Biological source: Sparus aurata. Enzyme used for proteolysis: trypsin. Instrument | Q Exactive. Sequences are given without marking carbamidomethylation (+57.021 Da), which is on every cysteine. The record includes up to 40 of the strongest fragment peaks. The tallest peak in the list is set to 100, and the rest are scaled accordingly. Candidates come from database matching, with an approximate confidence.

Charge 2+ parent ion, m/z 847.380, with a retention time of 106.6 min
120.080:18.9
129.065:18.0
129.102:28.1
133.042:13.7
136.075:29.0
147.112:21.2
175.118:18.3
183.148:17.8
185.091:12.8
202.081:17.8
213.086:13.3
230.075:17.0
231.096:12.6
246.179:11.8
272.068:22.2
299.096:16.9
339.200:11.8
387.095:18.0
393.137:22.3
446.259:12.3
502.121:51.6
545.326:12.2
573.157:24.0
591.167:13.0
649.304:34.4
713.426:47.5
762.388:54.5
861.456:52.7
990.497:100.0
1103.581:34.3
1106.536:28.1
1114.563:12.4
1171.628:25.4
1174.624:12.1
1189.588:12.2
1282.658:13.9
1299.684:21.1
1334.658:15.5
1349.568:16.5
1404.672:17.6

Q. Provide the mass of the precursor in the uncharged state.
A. 1692.745 Da. Working: subtract the proton mass 1.00728 from the m/z, then multiply by 2.

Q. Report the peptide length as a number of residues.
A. Residue count: 14.

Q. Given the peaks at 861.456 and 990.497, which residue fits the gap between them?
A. The gap amounts to 129.041; the matching residue is glutamate (E) at residue mass 129.043.

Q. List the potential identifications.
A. ECDDAIEVLNSCIR
Probability: 99%

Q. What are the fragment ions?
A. y1 = 175.12; y5 = 649.30; y6 = 762.39; y7 = 861.46; y8 = 990.50; y9 = 1103.58; y10 = 1174.62; y12 = 1404.67; b5 = 591.17; b2-H2O = 272.07; b3-H2O = 387.10; b4-H2O = 502.12; b5-H2O = 573.16; int(NS) = 202.08; C(cam) immonium = 133.04